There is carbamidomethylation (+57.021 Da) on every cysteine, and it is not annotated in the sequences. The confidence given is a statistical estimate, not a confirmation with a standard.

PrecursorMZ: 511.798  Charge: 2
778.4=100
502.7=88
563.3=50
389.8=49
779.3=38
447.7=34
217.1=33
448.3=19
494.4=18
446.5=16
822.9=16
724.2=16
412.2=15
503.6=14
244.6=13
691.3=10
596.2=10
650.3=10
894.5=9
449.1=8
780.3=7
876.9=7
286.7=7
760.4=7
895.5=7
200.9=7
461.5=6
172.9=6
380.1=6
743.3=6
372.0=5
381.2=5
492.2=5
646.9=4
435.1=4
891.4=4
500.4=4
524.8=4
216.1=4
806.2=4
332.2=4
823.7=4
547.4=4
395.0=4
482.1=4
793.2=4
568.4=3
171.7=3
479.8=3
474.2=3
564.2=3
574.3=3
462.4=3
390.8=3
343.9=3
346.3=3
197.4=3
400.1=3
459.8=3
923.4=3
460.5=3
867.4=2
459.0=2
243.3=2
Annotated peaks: {"400.1": "y3", "563.3": "y4", "691.3": "y5", "778.4": "y6", "389.8": "y6(2+)", "891.4": "y7", "446.5": "y7(2+)", "332.2": "b3", "760.4": "y6-H2O", "217.1": "a2", "502.7": "prec-H2O(2+)", "564.2": "y4 M+1"}
ID: MISKYRPK, probability 99%
Formula: C46H79N13O11S
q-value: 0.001
Measured neutral mass: 1021.581 Da
Residues whose order the peaks leave open: R6-K8

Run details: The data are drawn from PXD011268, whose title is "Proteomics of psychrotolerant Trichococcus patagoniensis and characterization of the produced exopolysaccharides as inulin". The sample comes from Trichococcus patagoniensis. Recorded for this sample: strain: DSM 18806T; material: cells; treatment: growth at 0 °C; extract: French press lysate, in-gel tryptic digest; fraction: gel slice b. Proteins were subjected to digestion with trypsin. Fragmentation: CID; instrument: LTQ Orbitrap. Fragment masses are of low resolution, good to about 0.5 m/z.